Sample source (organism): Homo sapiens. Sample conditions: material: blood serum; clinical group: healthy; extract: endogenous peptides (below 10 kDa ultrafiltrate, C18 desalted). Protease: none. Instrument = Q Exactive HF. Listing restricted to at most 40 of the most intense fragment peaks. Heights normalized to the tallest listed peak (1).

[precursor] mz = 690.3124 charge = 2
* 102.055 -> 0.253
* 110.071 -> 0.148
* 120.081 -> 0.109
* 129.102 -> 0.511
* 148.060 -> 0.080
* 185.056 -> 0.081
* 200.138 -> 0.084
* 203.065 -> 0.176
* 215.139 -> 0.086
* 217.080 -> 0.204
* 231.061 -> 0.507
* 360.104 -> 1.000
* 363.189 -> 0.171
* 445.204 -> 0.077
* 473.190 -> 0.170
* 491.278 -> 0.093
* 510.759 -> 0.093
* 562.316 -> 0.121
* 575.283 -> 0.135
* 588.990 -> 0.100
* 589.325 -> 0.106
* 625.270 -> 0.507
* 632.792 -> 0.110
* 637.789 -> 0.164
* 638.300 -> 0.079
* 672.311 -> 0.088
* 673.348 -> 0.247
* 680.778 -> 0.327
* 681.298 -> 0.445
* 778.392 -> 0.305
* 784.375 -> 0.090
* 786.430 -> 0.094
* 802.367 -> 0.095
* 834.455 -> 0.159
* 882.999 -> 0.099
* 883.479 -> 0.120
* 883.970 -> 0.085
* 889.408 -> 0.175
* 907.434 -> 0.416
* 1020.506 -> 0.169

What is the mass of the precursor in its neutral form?
It comes to 1378.610 Da, via (m/z − 1.00728) × 2.

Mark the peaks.
y3 +KES	363.19
y4 +K	491.28
y5 +A	562.32
y7 +SE	778.39
y8 +E	907.43
y9 +I	1020.51
y9²⁺	510.76
y10²⁺ +E	575.28
y11²⁺ +D	632.79
b2 +DD	231.06
b3 +E	360.10
b4 +I	473.19
b11²⁺	637.79
y2-H2O	217.08
y6-H2O	673.35
y8-H2O	889.41
a2	203.07
precursor-H2O²⁺	681.30
int. AK	200.14
Imm-E	102.06
b11²⁺ 13C	638.30

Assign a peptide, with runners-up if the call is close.
DDEIESEAKKES
Certainty: firm, 99%